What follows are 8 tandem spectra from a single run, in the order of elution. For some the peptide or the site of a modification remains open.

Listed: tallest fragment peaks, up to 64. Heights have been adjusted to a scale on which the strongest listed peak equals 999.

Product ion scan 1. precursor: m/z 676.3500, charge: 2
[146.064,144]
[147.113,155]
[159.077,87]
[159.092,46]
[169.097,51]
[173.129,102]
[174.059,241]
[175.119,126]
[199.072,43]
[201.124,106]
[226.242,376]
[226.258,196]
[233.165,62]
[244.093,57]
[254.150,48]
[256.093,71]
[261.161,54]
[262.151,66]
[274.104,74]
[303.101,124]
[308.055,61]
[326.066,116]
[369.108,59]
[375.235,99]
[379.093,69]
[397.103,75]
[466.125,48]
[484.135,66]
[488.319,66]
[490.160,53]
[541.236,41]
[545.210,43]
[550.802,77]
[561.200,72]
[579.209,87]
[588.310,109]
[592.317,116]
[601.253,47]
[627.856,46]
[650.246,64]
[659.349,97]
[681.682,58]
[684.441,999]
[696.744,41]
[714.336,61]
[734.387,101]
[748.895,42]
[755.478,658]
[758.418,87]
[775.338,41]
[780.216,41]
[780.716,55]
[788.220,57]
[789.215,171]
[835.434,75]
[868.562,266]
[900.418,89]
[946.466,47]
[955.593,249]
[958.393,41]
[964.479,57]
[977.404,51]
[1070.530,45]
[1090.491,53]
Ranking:
1. SC[+47.9847]SASLAPVILSR - 85%
Calculated mass: 1350.6813 Da
Precursor neutral mass: 1350.685 Da
Peak labels:
mz,ion
175.119,y1
262.151,y2
375.235,y3
488.319,y4
684.441,y6
755.478,y7
868.562,y8
955.593,y9
326.066,b3
397.103,b4
484.135,b5
308.055,b3-H2O
379.093,b4-H2O
466.125,b5-H2O
579.209,b6-H2O
650.246,b7-H2O
369.108,a4
159.077,internal-SA
169.097,internal-AP
173.129,internal-SL-CO
201.124,internal-SL

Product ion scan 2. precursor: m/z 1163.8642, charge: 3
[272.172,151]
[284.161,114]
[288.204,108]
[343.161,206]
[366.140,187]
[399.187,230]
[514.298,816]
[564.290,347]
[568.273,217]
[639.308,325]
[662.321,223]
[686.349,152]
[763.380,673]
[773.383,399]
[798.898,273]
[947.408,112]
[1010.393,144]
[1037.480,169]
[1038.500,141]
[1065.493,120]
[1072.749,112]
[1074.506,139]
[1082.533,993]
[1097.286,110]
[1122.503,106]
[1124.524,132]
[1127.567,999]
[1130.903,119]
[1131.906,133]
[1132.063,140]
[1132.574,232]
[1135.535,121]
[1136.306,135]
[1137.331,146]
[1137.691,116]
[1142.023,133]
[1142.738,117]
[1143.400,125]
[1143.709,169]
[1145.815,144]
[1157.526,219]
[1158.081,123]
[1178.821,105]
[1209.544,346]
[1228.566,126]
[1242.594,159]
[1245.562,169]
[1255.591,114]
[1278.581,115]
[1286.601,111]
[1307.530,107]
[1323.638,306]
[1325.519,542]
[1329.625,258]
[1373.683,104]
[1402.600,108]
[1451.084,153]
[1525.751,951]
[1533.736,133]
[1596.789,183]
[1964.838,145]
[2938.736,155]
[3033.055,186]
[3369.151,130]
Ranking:
1. AAAEPAS[+79.9663]SSSASEVPIDNQAPVSDPGSISGDPELR picked at isotope +1 - 30%
2. AAAEPASS[+79.9663]SSASEVPIDNQAPVSDPGSISGDPELR picked at isotope +1 - 25%
3. AAAEPASSS[+79.9663]SASEVPIDNQAPVSDPGSISGDPELR picked at isotope +1 - 20%
4. AAAEPASSSS[+79.9663]ASEVPIDNQAPVSDPGSISGDPELR picked at isotope +1 - 10%
These differ only in where the modification sits.
Precursor neutral mass: 3488.571 Da (M+1 peak)
Peak labels for the first candidate:
mz,ion
288.204,y2
514.298,y4
686.349,y6
773.383,y7
1127.567,y11
564.290,y11++
1242.594,y12
1329.625,y13
1525.751,y15
763.380,y15++
1596.789,y16
798.898,y16++
1082.533,y21++
1132.063,y22++
343.161,b4
1010.393,b11
1325.519,b14
1307.530,b14-H2O
1157.526,precursor-H2O+++
284.161,internal-PVS
399.187,internal-PVSD
568.273,internal-PIDNQ
639.308,internal-PIDNQA
1132.574,y22++ isotope

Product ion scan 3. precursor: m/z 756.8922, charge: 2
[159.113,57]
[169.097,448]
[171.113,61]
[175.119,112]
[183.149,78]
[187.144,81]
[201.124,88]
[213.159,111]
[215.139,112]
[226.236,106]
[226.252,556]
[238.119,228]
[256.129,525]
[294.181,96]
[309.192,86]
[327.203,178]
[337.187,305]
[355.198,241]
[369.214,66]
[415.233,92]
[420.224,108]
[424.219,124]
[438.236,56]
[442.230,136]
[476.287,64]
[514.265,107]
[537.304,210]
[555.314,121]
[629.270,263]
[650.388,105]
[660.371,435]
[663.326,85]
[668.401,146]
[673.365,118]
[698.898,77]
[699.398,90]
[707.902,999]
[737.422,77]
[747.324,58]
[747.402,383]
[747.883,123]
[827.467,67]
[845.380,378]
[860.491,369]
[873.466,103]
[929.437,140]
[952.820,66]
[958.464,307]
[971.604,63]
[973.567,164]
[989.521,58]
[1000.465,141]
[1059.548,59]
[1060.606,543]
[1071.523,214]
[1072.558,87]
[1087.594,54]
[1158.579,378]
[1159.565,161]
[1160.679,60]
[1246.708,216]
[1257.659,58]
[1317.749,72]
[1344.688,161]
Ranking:
1. PASVSLLSPSLS[+79.9663]FK - 80%
2. PASVSLLSPS[+79.9663]LSFK - 15%
These differ only in where the modification sits.
Precursor neutral mass: 1511.770 Da
Peak labels for the first candidate:
mz,ion
294.181,y2
845.380,y7
958.464,y8
1158.579,y10
1257.659,y11
1344.688,y12
169.097,b2
256.129,b3
355.198,b4
442.230,b5
555.314,b6
668.401,b7
476.287,y4-H3PO4
660.371,y6-H3PO4
747.402,y7-H3PO4
860.491,y8-H3PO4
973.567,y9-H3PO4
1060.606,y10-H3PO4
1246.708,y12-H3PO4
1317.749,y13-H3PO4
238.119,b3-H2O
337.187,b4-H2O
424.219,b5-H2O
537.304,b6-H2O
650.388,b7-H2O
737.422,b8-H2O
327.203,a4
707.902,precursor-H3PO4++
747.883,precursor-H2O++
201.124,internal-SL

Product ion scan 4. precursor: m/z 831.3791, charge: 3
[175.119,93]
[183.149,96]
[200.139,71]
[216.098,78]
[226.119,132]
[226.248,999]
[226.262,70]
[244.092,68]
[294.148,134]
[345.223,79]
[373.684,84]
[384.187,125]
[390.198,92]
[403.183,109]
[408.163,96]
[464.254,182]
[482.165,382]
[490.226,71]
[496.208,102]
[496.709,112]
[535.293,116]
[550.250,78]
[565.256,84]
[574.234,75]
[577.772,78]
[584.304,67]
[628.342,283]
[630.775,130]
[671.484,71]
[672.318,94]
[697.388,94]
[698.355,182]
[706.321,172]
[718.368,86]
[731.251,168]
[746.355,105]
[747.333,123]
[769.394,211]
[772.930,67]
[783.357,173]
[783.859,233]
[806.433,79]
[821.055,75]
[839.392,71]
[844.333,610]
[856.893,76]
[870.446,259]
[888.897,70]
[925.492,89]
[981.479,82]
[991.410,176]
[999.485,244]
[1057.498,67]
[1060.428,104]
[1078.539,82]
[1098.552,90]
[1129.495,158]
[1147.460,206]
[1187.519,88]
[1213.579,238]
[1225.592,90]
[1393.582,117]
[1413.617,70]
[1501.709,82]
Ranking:
1. HNSS[+79.9663]PAGLFSSIDVETAYAAVM[+15.9949]K picked at isotope +1 - 80%
2. HNS[+79.9663]SPAGLFSSIDVETAYAAVM[+15.9949]K picked at isotope +1 - 20%
These differ only in where the modification sits.
Precursor neutral mass: 2491.115 Da (M+1 peak)
Peak labels for the first candidate:
mz,ion
294.148,y2
464.254,y4
535.293,y5
698.355,y6
769.394,y7
870.446,y8
999.485,y9
1098.552,y10
1213.579,y11
731.251,b7
844.333,b8
991.410,b9
496.208,b9++
1393.582,b13
981.479,y9-H2O
408.163,b4-H3PO4
746.355,b8-H3PO4
373.684,b8-H3PO4++
1060.428,b10-H2O
1147.460,b11-H2O
574.234,b11-H2O++
630.775,b12-H2O++
226.119,internal-PAG
403.183,internal-SSID
496.709,b9++ isotope

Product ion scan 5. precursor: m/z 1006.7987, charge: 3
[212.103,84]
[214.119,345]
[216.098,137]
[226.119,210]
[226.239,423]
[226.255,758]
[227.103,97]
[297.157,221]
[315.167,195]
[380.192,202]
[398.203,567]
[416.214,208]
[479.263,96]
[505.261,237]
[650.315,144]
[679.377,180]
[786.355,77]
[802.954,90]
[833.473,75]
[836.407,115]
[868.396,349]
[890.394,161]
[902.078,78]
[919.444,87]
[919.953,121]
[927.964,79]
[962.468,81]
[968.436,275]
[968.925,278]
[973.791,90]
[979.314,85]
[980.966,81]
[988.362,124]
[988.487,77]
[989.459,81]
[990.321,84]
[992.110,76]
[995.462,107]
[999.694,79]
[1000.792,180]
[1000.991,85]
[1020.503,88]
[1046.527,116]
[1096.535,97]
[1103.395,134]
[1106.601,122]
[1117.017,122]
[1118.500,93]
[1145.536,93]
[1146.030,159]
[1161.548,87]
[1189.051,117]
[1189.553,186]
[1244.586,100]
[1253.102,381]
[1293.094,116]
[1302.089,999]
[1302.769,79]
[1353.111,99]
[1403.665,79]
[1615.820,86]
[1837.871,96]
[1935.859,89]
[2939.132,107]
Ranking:
1. VNTTPESGPSIPQILHMIN[+0.9840]GSDGS[+79.9663]PSSSK - 90%
Calculated mass: 3017.3689 Da
Precursor neutral mass: 3017.374 Da
Peak labels:
mz,ion
505.261,y5
988.362,y10
1103.395,y11
1935.859,y18
968.436,y18++
1117.017,y21++
1189.051,y23++
1302.089,y25++
902.078,y26+++
214.119,b2
315.167,b3
416.214,b4
786.355,b8
1145.536,b22++
890.394,y10-H3PO4
1118.500,y12-H3PO4
1837.871,y18-H3PO4
919.444,y18-H3PO4++
1096.535,y22-H3PO4++
1253.102,y25-H3PO4++
1293.094,y25-H2O++
297.157,b3-H2O
398.203,b4-H2O
1000.792,precursor-H2O+++
216.098,internal-NT
226.119,internal-PQ
227.103,internal-PE
919.953,y18-H3PO4++ isotope
1146.030,b22++ isotope
1189.553,y23++ isotope

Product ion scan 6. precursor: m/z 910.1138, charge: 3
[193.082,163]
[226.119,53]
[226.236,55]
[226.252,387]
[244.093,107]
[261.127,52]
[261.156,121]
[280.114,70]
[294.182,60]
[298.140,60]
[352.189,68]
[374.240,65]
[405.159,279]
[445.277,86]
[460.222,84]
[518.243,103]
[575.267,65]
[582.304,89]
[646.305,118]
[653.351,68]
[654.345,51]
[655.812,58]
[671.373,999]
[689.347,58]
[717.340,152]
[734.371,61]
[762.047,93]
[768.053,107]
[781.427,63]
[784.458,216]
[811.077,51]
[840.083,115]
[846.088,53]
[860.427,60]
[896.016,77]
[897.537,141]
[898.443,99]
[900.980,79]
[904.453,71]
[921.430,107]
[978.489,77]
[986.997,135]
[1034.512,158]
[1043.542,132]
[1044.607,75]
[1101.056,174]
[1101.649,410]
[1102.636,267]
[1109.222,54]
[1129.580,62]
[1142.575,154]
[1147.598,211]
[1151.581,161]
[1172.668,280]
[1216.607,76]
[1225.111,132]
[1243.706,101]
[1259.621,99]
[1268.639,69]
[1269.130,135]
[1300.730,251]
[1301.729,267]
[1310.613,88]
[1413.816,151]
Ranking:
1. GPLNNW[+3.9949]ATHLSDPLHTTIIDTFSSS - 30%
Precursor neutral mass: 2727.320 Da
Peak labels:
mz,ion
193.082,y2
280.114,y3
1310.613,b12
655.812,b12++
986.997,b18++
1043.542,b19++
1101.056,b20++
1151.581,b21++
1225.111,b22++
1268.639,b23++
978.489,b18-NH3++
1142.575,b21-H2O++
1216.607,b22-NH3++
1259.621,b23-H2O++

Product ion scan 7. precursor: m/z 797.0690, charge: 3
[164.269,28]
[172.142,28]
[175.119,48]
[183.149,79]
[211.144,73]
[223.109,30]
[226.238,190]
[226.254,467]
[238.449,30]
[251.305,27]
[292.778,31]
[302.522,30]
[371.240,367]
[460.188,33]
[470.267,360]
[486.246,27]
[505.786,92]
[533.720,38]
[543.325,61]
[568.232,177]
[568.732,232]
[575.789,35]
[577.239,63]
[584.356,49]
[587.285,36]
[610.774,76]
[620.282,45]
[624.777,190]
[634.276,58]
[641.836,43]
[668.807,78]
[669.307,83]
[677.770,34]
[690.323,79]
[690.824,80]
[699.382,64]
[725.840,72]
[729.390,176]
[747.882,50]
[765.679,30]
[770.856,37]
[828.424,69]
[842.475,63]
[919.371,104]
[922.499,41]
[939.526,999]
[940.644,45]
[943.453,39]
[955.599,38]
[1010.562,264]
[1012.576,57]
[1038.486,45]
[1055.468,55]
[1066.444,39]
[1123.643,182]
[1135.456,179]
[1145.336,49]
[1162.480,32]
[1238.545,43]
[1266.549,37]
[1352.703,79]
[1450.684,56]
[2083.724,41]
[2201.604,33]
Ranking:
1. NSVHGSS[+79.9663]AVFSLLAPIGEATPVR - 40%
2. NSVHGS[+79.9663]SAVFSLLAPIGEATPVR - 30%
3. NS[+79.9663]VHGSSAVFSLLAPIGEATPVR - 25%
These differ only in where the modification sits.
Precursor neutral mass: 2388.185 Da
Peak labels for the first candidate:
mz,ion
175.119,y1
371.240,y3
543.325,y5
729.390,y7
842.475,y8
939.526,y9
470.267,y9++
1010.562,y10
505.786,y10++
1123.643,y11
919.371,b9
460.188,b9++
1066.444,b10
533.720,b10++
577.239,b11++
1266.549,b12
690.323,b13++
1450.684,b14
725.840,b14++
922.499,y9-NH3
1135.456,b11-H2O
568.232,b11-H2O++
624.777,b12-H2O++
1352.703,b14-H3PO4
183.149,internal-PI-CO
211.144,internal-PI
568.732,b11-H2O++ isotope
690.824,b13++ isotope

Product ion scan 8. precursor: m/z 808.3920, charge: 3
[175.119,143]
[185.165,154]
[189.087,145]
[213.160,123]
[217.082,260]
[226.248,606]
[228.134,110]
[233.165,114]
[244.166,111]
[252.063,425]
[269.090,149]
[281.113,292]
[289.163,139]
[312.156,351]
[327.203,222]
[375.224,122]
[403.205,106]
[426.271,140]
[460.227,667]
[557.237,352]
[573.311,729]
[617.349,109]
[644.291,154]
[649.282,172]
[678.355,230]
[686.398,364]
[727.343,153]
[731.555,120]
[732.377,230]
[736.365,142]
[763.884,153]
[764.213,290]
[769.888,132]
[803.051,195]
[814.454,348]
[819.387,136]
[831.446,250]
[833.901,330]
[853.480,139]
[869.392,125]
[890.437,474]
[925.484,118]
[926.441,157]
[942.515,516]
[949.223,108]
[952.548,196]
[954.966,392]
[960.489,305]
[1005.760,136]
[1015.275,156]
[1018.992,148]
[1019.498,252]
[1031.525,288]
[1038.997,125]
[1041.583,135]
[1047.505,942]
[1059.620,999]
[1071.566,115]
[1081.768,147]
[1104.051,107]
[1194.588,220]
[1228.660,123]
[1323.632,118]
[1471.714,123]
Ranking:
1. DTLGQEINVTC[+57.0215]EVQQLLGNNR + a sodium ion in place of a proton (+21.982 Da) (site open) - 90%
From protein: ATP synthase subunit beta, chloroplastic (atpB, P19366)
Taxon: Arabidopsis thaliana
Precursor neutral mass: 2422.154 Da
Peak labels:
mz,ion
175.119,y1
289.163,y2
403.205,y3
460.227,y4
573.311,y5
686.398,y6
814.454,y7
942.515,y8
1041.583,y9
727.343,y12++
833.901,y14++
890.437,y15++
954.966,y16++
1018.992,y17++
1047.505,y18++
1104.051,y19++
736.365,y19+++
217.082,b2
644.291,b6
925.484,y8-NH3
1038.997,y18-NH3++
312.156,b3-H2O
189.087,a2
228.134,internal-IN
327.203,internal-INV
1019.498,y17++ isotope

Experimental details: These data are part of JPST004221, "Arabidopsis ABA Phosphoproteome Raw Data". The sample comes from Arabidopsis thaliana. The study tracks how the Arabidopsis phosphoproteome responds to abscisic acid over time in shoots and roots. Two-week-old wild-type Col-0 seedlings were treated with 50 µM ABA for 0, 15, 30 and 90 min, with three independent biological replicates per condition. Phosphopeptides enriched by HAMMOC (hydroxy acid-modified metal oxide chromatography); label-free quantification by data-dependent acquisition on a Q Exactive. The digesting enzyme was trypsin. MS2 spectra: HCD, acquired on Q Exactive.